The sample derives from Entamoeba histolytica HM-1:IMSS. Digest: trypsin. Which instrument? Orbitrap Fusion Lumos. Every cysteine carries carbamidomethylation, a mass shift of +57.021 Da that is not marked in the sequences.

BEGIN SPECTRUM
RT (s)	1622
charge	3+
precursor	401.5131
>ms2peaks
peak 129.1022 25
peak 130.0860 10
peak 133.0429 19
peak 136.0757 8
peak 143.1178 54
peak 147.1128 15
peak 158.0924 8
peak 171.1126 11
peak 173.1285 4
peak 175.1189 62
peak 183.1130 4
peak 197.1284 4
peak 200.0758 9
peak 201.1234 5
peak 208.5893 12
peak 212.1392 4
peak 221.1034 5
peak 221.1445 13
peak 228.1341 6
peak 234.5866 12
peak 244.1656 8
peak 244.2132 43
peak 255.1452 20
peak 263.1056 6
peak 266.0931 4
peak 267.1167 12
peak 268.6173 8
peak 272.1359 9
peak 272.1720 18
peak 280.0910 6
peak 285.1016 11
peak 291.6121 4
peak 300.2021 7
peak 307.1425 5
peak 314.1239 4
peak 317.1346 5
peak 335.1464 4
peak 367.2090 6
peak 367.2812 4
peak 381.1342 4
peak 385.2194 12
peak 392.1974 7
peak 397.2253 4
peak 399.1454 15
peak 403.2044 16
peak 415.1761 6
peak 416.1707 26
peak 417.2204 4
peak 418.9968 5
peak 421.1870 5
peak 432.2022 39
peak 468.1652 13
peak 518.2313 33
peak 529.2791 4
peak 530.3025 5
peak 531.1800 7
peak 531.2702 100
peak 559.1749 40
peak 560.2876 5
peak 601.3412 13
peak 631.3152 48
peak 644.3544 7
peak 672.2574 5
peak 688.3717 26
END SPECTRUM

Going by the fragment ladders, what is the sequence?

The precursor has m/z 401.5131 and charge 3+, which gives a neutral mass of 1201.517 Da.

y ladder, starting at 19.018 for water plus a proton, read from the C-terminus:
y1 175.1189: +156.1011 = R
y2 272.1720: +97.0531 = P
y3 432.2022: +160.0302 = C(+57.02)
y4 531.2702: +99.0680 = V
y5 644.3544: +113.0842 = L/I
From: last y ion; to: whole peptide (MH+); difference: 558.17 = an unassigned stretch

The b series is read from the N-terminus and starts from a proton (1.007):
b2 285.1016: +284.0943 = a gap (could be H + M(+15.99), in either order)
b3 399.1454: +114.0438 = N
b4 559.1749: +160.0295 = C(+57.02)
b5 672.2574: +113.0825 = L/I

So far the sequence reads [284.0943]NCLVCPR, with masses in place of the unread parts. I and L are not distinguished.

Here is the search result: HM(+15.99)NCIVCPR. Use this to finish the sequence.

284.0943 Da is HM(+15.99), whose residues add up to 284.094.
The whole peptide comes to 1201.515 Da, against 1201.517 measured.

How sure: secure
Assignments: {"133.0429": "C(cam) immonium", "158.0924": "y1-NH3", "175.1189": "y1", "200.0758": "b3++", "221.1034": "b2-CH4SO", "255.1452": "y2-NH3", "272.1720": "y2", "280.0910": "b4++", "285.1016": "b2", "335.1464": "b3-CH4SO", "381.1342": "b3-H2O", "399.1454": "b3", "415.1761": "y3-NH3", "432.2022": "y3", "531.1800": "a4", "531.2702": "y4", "559.1749": "b4", "644.3544": "y5", "672.2574": "b5"}
Likely co-fragmented peptide: ISALQNR, 2+, precursor 401.23. Ions: b2 201.1234, y3 417.2204, y4 530.3025, y5 601.3412, y6 688.3717